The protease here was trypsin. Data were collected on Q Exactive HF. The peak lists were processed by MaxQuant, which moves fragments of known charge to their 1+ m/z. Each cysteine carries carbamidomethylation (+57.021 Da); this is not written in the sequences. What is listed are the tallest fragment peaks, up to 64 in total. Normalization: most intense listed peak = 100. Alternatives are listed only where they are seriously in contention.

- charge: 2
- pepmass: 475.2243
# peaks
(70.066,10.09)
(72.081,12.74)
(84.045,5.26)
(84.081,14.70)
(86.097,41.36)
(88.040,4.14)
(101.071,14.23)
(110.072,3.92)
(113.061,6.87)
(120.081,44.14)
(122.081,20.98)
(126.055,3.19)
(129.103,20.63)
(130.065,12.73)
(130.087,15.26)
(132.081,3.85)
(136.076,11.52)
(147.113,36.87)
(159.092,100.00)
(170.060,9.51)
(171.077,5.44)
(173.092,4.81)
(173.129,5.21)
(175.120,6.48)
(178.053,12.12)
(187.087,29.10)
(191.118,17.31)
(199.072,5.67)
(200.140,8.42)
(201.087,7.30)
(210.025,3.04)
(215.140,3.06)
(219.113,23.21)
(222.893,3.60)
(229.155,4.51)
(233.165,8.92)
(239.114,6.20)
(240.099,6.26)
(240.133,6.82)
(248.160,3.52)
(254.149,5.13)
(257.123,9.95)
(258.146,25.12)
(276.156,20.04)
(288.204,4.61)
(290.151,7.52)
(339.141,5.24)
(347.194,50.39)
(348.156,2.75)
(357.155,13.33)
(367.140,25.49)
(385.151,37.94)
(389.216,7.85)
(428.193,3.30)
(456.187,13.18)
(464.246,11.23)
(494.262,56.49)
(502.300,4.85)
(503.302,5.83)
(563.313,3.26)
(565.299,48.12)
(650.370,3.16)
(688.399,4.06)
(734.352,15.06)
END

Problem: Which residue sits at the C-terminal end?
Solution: That is lysine (K).

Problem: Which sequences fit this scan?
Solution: [Gln->pyro-Glu]-QSWAFAEK
Probability correct: 99%

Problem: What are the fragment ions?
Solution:
| m/z | ion |
|---|---|
| 147.113 | y1 |
| 276.156 | y2 |
| 347.194 | y3 |
| 494.262 | y4 |
| 565.299 | y5 |
| 199.072 | b2 |
| 385.151 | b3 |
| 456.187 | b4 |
| 129.103 | y1-18 |
| 130.087 | y1-17 |
| 258.146 | y2-18 |
| 734.352 | y6-17 |
| 367.140 | b3-18 |
| 84.045 | a1 |
| 171.077 | a2 |
| 357.155 | a3 |
| 428.193 | a4 |
| 173.092 | int. AE-28 |
| 191.118 | int. AF-28 |
| 201.087 | int. AE |
| 219.113 | int. AF |
| 290.151 | int. AFA |
| 348.156 | int. FAE |
| 84.081 | Imm-K-17 |
| 101.071 | Imm-Q |
| 120.081 | Imm-F |
| 159.092 | Imm-W |

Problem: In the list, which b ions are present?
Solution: b2, b3 and b4.

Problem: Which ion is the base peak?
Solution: The ion Imm-W gives the peak at m/z 159.092; it corresponds to the immonium ion of tryptophan.

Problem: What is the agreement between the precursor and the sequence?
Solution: Against the calculated m/z of 475.2243, the error is -0.1 ppm.

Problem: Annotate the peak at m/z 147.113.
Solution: It is y1 at m/z 147.113: the last residue (K), charge 1+.